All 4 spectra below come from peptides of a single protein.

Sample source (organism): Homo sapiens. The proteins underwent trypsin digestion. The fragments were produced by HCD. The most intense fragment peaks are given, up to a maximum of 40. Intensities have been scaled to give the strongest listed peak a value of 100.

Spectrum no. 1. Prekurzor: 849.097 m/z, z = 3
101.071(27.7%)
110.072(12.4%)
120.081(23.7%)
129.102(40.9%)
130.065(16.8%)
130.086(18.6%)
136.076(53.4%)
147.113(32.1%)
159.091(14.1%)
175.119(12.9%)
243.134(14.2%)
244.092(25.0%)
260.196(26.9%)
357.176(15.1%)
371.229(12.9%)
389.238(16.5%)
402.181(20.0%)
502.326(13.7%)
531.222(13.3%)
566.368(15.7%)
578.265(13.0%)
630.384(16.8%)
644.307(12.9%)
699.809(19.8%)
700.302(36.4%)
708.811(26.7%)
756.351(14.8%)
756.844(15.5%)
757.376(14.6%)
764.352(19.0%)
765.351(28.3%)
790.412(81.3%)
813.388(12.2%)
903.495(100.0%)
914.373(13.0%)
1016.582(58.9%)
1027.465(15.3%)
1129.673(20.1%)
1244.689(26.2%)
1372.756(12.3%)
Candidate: QKHMYDQLEQDLLLC[+57.0215]QLELK
Estimated confidence: confident
Peak identities: y7 903.495 | y6 790.412 | y8 1016.582 | immonium Y 136.076 | y1-H2O 129.102 | b11-NH3(2+) 700.302 | y1 147.113 | b12(2+) 765.351 | a1 101.071 | y2 260.196 | b11(2+) 708.811 | y10 1244.689 | int. DQ 244.092 | b2-H2O(2+) 120.081 | y9 1129.673 | b6(2+) 402.181 | b11-H2O(2+) 699.809 | y1-NH3 130.086 | y5 630.384 | y3 389.238 | b12-NH3(2+) 756.844 | b8-NH3 1027.465 | int. DQL 357.176 | b12-H2O(2+) 756.351 | int. LE 243.134 | y4 502.326 | int. C[+57.0215]QLE 531.222 | b9-H2O(2+) 578.265 | b7-NH3 914.373 | y3-H2O 371.229 | immonium H 110.072 | y11 1372.756 | b13-NH3(2+) 813.388

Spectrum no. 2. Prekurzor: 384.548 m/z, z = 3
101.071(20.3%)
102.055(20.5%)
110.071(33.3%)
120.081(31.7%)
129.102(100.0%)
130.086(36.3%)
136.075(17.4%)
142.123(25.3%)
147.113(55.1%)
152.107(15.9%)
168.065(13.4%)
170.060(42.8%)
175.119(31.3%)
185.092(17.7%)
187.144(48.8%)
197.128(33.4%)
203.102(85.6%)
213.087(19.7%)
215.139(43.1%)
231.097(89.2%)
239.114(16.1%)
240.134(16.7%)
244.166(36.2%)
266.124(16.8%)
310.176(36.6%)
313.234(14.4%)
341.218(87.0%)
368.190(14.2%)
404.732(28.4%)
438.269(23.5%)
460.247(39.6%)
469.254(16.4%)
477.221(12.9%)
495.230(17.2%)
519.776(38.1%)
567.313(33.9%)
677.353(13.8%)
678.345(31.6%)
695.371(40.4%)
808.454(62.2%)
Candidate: LTELQEKYK
Estimated confidence: confident
Peak identities: y1-H2O 129.102 | int. TE 231.097 | int. TE-CO 203.102 | y6 808.454 | y1 147.113 | a2 187.144 | b2 215.139 | y5 695.371 | y7-H2O(2+) 460.247 | y8(2+) 519.776 | y2 310.176 | y1-NH3 130.086 | y4 567.313 | b2-H2O 197.128 | y5-NH3 678.345 | y6(2+) 404.732 | y3 438.269 | immonium E 102.055 | immonium Q 101.071 | int. TE-H2O 213.087 | immonium Y 136.075 | y7(2+) 469.254

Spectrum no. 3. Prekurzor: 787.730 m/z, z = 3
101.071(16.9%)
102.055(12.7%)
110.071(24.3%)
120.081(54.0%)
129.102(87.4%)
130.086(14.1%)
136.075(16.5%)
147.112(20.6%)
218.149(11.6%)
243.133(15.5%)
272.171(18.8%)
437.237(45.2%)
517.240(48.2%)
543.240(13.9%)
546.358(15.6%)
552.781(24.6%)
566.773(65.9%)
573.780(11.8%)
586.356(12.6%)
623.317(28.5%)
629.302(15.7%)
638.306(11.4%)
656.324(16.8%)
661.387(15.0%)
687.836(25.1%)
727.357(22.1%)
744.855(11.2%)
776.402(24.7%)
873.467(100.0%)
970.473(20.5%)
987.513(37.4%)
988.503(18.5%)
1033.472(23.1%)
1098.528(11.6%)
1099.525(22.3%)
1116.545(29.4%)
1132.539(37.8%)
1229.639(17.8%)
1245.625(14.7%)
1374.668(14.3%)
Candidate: FKESHFQEVLENPDDSKLAK
Estimated confidence: confident
Peak identities: y8 873.467 | y1-H2O 129.102 | b9(2+) 566.773 | immonium F 120.081 | b8(2+) 517.240 | y8(2+) 437.237 | b9 1132.539 | y9 987.513 | y10 1116.545 | b10(2+) 623.317 | b11(2+) 687.836 | immonium H 110.071 | b8 1033.472 | y10-NH3 1099.525 | y1 147.112 | y11 1229.639 | immonium Q 101.071 | int. PDDSKL 656.324 | b5 629.302 | y5 546.358 | int. LE 243.133 | y6 661.387 | b10 1245.625 | b11 1374.668 | y1-NH3 130.086 | int. PDDSK 543.240 | immonium E 102.055 | y2 218.149 | b12(2+) 744.855

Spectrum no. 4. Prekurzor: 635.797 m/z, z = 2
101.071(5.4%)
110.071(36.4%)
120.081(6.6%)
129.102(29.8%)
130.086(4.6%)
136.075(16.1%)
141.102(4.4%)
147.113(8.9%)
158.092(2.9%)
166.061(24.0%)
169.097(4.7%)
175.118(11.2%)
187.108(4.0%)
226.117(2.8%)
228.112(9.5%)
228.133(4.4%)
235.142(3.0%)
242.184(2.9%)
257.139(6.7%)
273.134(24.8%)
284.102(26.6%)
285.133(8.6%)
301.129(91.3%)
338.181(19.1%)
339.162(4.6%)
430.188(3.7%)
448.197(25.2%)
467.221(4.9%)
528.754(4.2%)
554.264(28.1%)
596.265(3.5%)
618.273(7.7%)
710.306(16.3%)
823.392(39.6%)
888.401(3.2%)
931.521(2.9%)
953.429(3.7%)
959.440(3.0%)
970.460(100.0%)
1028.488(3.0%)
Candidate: YHFLNEEYR
Estimated confidence: confident
Peak identities: y7 970.460 | b2 301.129 | y6 823.392 | immonium H 110.071 | y8(2+) 554.264 | b3 448.197 | a2 273.134 | y2 338.181 | y5 710.306 | immonium Y 136.075 | y1 175.118 | int. HF 285.133 | int. HF-CO 257.139 | immonium F 120.081 | y3 467.221 | int. LN 228.133 | b3-H2O 430.188 | y7-NH3 953.429 | y4 596.265 | y1-NH3 158.092

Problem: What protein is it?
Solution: Coiled-coil domain-containing protein 136 (CCDC136, Q96JN2).

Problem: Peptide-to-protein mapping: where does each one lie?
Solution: YHFLNEEYR (233-241), QKHMYDQLEQDLLLCQLELK (498-517), LTELQEKYK (543-551), FKESHFQEVLENPDDSKLAK (649-668).

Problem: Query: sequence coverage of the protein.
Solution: 5% of the protein: 58 of 1154 residues.